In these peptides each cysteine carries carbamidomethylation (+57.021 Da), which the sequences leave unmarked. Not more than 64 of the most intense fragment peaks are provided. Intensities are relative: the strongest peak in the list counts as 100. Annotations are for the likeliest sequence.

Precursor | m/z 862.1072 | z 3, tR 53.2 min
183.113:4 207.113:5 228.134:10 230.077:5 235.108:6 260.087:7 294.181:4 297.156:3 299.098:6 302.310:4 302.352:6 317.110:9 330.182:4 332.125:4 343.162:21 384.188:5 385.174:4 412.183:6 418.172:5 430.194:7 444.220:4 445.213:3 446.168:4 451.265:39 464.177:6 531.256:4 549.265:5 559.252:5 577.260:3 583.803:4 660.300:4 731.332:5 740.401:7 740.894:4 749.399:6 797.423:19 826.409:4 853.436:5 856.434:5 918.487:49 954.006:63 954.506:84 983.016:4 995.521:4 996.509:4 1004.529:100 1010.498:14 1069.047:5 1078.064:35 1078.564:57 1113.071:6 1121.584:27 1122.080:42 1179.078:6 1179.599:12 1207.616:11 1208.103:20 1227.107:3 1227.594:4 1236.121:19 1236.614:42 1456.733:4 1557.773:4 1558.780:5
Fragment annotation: 207.113 (SF-CO internal) | 228.134 (b3) | 230.077 (GGD internal) | 235.108 (SF internal) | 260.087 (GDS internal) | 317.110 (GGDS internal) | 343.162 (b4) | 412.183 (b5-H2O) | 430.194 (b5) | 451.265 (y3) | 549.265 (y4-NH3) | 559.252 (b6-H2O) | 577.260 (b6) | 583.803 (y9(2+)) | 660.300 (b7-H2O) | 731.332 (b8-H2O) | 740.401 (y12(2+)) | 797.423 (y13(2+)) | 826.409 (y6) | 853.436 (y14-NH3(2+)) | 856.434 (precursor-NH3(3+)) | 918.487 (y15(2+)) | 954.006 (y16(2+)) | 954.506 (y16(2+)+i) | 995.521 (y17-H2O(2+)) | 1004.529 (y17(2+)) | 1010.498 (y8) | 1078.064 (y18(2+)) | 1078.564 (y18(2+)+i) | 1113.071 (y19-NH3(2+)) | 1121.584 (y19(2+)) | 1122.080 (y19(2+)+i) | 1227.107 (y22-H2O(2+)) | 1227.594 (y22-NH3(2+)) | 1236.121 (y22(2+)) | 1236.614 (y22(2+)+i)
Best match: LGGDSFTAIENSIIRPSPYDLYR
Conf.: firm
Mods: none
Chemical formula: C116H178N30O37
Precursor error: +1.1 ppm
Share of listed intensity explained: 83%
Cleavages seen: 13 of 22
From protein: Uncharacterized protein (QR46_0336, A0A132NZW3)
Neutral mass: 2583.300 Da
Stretches of unproven order: I9-E10, S12-I14, P16-S17, P18-D20, L21-R23

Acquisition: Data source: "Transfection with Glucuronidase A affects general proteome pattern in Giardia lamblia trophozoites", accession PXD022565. The biological material was derived from Giardia duodenalis assemblage B. Recorded for this sample: strain: WBC6; material: trophozoites; genotype: wild type (untransfected); medium: modified TYI-S-33. Proteins were cut into peptides with trypsin. These are HCD spectra acquired on Q Exactive HF.